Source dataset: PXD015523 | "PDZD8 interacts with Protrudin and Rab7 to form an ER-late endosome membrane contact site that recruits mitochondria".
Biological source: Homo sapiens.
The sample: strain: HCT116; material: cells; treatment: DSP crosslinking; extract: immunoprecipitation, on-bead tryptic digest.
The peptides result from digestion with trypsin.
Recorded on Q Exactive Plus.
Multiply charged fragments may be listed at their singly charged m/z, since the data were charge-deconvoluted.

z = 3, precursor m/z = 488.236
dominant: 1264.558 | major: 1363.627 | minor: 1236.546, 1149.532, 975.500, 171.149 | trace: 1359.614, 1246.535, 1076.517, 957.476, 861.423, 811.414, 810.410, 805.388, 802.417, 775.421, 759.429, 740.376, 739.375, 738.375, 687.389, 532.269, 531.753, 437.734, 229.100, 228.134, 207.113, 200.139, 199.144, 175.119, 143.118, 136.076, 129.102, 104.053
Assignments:
175.119	y(1) +R
687.389	y(5)
802.417	y(6) +D
531.753	y(8)²⁺ +ME
1149.532	y(9) +S
1264.558	y(10) +D
1363.627	y(11) +V
199.144	b(2) +VV
171.149	a(2)
200.139	int VQ-CO
228.134	int VQ
104.053	immonium M
Ranked matches: {"VVDSMEDEVQRR": "99%"}
Elemental formula: C58H99N19O23S; Theoretical neutral mass: 1461.6882 Da; Explained intensity: 73%; Backbone bonds with an ion: 7 of 11; Organism: Homo sapiens; Order not shown by the fragments: M5-E6, E8-R11